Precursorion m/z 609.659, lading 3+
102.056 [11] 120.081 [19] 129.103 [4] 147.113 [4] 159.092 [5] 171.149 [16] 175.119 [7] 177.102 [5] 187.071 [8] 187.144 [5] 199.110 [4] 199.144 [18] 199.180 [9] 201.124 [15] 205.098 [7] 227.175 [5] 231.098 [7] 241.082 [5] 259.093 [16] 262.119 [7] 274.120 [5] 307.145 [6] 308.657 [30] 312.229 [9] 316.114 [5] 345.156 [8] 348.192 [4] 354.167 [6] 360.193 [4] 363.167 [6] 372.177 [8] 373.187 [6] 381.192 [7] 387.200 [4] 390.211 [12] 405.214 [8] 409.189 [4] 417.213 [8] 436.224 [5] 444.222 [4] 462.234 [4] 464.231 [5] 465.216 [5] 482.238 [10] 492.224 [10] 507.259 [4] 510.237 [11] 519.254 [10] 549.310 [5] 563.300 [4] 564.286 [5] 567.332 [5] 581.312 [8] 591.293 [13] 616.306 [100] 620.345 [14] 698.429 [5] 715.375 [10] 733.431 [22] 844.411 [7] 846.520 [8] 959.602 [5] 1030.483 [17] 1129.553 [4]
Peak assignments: 616.306 [y5]; 308.657 [y5 2+]; 199.144 [b2]; 1030.483 [y9]; 171.149 [a2]; 259.093 [int. EE]; 201.124 [int. IS]; 390.211 [y3]; 102.056 [immonium E]; 715.375 [y6]; 519.254 [y4]; 312.229 [b3]; 199.180 [int. LI-CO]; 187.071 [int. GE]; 844.411 [y7]; 231.098 [int. EE-CO]; 175.119 [y1]; 373.187 [y3-NH3]; 159.092 [immonium W]; 316.114 [int. GEE]; 274.120 [int. SW]; 227.175 [int. LI]; 241.082 [int. EE-H2O]; 698.429 [b6]; 387.200 [int. ISW]; 1129.553 [y10]
Likeliest peptide: VVLISWVGEEVPESQR, 0.99
Formula: C82H131N21O26; Monoisotopic mass: 1825.9574 Da; Matched intensity: 56%; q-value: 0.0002; Species: Gallus gallus; Precursor neutral mass: 1825.955 Da; Order not shown by the fragments: I4-W6, G8-E9, S14-Q15

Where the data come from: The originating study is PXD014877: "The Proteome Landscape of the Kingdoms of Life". Experimental condition: organism: Gallus gallus; fraction: high-pH fraction 7. The protease used was trypsin. How were the spectra acquired? On Q Exactive, using HCD.